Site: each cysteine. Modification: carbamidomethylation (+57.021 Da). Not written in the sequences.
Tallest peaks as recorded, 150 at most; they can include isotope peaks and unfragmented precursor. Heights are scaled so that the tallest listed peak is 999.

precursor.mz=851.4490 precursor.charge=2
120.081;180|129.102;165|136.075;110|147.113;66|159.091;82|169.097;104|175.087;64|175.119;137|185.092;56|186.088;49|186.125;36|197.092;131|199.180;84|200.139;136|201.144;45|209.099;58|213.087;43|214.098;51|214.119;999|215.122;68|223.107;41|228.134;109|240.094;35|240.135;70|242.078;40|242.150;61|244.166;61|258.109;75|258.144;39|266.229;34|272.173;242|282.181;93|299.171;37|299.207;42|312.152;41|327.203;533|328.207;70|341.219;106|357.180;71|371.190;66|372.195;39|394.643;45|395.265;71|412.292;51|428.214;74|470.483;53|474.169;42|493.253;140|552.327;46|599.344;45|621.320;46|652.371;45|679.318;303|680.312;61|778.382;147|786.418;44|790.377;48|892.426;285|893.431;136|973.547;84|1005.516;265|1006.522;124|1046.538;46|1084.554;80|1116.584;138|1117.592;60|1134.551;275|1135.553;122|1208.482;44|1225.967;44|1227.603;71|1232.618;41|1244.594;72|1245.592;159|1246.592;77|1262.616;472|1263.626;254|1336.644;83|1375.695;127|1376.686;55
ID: VNLIQEINVGEGNFR (confidence 0.99)
Modifications: none
Monoisotopic mass: 1700.8846 Da
Precursor error: -0.7 ppm
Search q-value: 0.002
Measured neutral mass: 1700.883 Da
Peptide ends: one end was not made by the enzyme
Stretches of unproven order: V1-N2, G10-E11, G12-F14
Marked peaks:
Imm-F	120.081
y1	175.119
a2	186.125
b2-17	197.092
NL-28 internal	200.139
NL-28 internal M+1	201.144
b2	214.119
b2 M+1	215.122
NL internal	228.134
IQ internal	242.150
QE internal	258.109
a3	299.207
b3	327.203
b3 M+1	328.207
NLI internal	341.219
IQE internal	371.190
y4	493.253
y6	679.318
y7	778.382
y8	892.426
y8 M+1	893.431
y9	1005.516
y9 M+1	1006.522
y10	1134.551
y10 M+1	1135.553
y11-18	1244.594
y11-17	1245.592
y11-17 M+1	1246.592
y11	1262.616
y11 M+1	1263.626
y12	1375.695
y12 M+1	1376.686

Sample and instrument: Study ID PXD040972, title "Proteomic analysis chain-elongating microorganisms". Cleavage enzyme: trypsin. Mass spectrometer Q Exactive, fragmentation HCD.